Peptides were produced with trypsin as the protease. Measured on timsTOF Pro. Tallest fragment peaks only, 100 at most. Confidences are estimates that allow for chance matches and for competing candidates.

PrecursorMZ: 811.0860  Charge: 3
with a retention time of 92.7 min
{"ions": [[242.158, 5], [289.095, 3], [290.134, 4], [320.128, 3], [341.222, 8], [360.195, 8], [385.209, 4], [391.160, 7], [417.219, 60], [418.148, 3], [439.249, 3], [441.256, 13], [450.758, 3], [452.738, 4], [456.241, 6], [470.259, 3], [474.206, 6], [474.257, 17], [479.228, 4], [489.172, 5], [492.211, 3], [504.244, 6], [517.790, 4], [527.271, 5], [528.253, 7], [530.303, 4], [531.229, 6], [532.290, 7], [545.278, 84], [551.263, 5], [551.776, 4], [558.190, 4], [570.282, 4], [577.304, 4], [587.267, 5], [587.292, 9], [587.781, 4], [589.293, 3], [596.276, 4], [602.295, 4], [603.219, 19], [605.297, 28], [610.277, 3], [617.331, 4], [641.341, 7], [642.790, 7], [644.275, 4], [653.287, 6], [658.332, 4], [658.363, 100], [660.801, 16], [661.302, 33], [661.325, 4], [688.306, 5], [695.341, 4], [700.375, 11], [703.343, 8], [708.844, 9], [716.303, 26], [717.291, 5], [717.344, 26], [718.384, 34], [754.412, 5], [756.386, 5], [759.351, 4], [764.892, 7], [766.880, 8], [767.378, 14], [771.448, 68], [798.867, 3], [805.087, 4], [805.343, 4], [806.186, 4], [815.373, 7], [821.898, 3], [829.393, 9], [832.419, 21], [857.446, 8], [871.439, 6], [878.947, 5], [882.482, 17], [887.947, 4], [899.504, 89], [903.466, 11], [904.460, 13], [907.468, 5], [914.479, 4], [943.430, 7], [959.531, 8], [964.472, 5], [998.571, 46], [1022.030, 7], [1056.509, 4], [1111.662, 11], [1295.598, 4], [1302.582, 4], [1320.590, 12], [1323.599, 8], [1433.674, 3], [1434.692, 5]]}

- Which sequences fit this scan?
  #1 ITSTAMLNAC[+57.0215]QELVQLIQGQGR (0.99)

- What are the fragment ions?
  360.195 [y3 +QGR]; 417.219 [y4 +G]; 545.278 [y5 +Q]; 658.363 [y6 +I]; 771.448 [y7 +L]; 899.504 [y8 +Q]; 998.571 [y9 +V]; 1111.662 [y10 +L]; 764.892 [y13^2 +C[+57.0215]QE]; 857.446 [y15^2 +NA]; 474.257 [b5]; 605.297 [b6 +M]; 718.384 [b7 +L]; 832.419 [b8 +N]; 903.466 [b9 +A]; 1320.590 [b12 +C[+57.0215]QE]; 1433.674 [b13 +L]; 528.253 [y5-NH3]; 641.341 [y6-NH3]; 754.412 [y7-NH3]; 882.482 [y8-NH3]; 756.386 [y13-NH3^2]; 385.209 [b4-H2O]; 456.241 [b5-H2O]; 587.292 [b6-H2O]; 700.375 [b7-H2O]; 1302.582 [b12-H2O]; 577.304 [a6]; 805.087 [prec-H2O^3]; 289.095 [int(C[+57.0215]Q)]; 290.134 [int(TST)]; 470.259 [int(QELV)]; 489.172 [int(AC[+57.0215]QE)]

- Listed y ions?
  y3, y4, y5, y6, y7, y8, y9, y10, y13 and y15.